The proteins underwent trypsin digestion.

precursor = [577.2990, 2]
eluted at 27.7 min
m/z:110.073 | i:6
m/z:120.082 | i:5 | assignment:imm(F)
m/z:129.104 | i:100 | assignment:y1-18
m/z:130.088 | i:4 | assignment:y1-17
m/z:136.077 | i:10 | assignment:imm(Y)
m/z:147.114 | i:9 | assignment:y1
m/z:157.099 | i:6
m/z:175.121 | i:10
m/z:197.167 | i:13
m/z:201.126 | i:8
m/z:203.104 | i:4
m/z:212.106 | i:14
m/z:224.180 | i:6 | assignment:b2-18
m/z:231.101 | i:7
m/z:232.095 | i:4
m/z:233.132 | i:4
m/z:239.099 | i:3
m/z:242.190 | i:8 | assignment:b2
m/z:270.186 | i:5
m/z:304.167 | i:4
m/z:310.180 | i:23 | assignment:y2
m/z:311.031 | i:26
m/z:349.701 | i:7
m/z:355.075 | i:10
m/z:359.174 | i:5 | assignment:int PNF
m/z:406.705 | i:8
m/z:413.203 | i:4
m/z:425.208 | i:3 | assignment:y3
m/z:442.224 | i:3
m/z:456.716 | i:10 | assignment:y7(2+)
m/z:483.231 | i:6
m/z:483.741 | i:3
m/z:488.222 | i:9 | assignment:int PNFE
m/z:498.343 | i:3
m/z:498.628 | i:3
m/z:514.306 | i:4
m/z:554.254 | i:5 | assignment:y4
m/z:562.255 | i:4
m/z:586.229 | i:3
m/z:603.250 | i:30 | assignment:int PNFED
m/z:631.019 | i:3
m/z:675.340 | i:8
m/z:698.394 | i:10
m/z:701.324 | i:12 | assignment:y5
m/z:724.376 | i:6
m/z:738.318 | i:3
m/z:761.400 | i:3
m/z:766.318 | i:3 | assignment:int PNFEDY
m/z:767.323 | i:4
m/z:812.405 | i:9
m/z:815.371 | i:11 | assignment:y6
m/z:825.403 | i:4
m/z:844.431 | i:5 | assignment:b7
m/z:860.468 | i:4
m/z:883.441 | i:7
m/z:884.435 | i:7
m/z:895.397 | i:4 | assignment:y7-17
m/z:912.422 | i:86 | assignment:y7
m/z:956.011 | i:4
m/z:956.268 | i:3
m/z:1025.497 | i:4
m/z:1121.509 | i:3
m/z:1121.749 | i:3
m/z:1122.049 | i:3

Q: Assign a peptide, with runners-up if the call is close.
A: KIPNFEDYK - 0.99

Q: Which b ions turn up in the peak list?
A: b2 and b7.

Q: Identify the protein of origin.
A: leucine--tRNA ligase (LeuRS, Q8MRF8), residues 1134 to 1142; it is shared, with other genes numbering 1.

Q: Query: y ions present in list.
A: y1, y2, y3, y4, y5, y6 and y7.